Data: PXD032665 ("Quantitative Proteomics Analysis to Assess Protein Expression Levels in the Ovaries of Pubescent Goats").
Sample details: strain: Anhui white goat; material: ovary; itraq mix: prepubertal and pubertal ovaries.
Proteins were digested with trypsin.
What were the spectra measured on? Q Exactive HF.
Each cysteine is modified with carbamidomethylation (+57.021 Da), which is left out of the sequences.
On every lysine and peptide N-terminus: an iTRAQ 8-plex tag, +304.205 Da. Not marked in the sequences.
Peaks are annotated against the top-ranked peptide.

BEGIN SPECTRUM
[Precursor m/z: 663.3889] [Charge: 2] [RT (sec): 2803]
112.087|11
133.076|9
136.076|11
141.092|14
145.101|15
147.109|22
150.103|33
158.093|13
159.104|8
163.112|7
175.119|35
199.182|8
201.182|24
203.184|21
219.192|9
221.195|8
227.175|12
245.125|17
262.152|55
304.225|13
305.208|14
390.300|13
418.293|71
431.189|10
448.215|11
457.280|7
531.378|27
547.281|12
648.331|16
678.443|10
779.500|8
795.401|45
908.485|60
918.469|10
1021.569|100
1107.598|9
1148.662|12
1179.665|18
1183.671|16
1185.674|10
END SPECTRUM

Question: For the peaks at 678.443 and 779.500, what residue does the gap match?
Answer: Subtraction gives 101.057, which matches the residue mass of threonine (T) (101.048).

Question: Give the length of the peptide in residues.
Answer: 9 residues in total.

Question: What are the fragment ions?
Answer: 175.119 is y1 | 262.152 is y2 | 448.215 is y4 | 547.281 is y5 | 648.331 is y6 | 795.401 is y7 | 908.485 is y8 | 418.293 is b1 | 531.378 is b2 | 678.443 is b3 | 779.500 is b4 | 158.093 is y1-NH3 | 245.125 is y2-NH3 | 431.189 is y4-NH3 | 390.300 is a1 | 112.087 is imm(R-NH3)

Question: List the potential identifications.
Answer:
* LIFTVGESR, 0.99

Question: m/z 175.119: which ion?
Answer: The annotation at m/z 175.119 is y1, which stands for the last residue (R), charge 1+.

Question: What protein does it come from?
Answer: E3 ubiquitin-protein ligase (A0A8C2NUU1), residues 727 to 735; it is shared, with other genes numbering 2.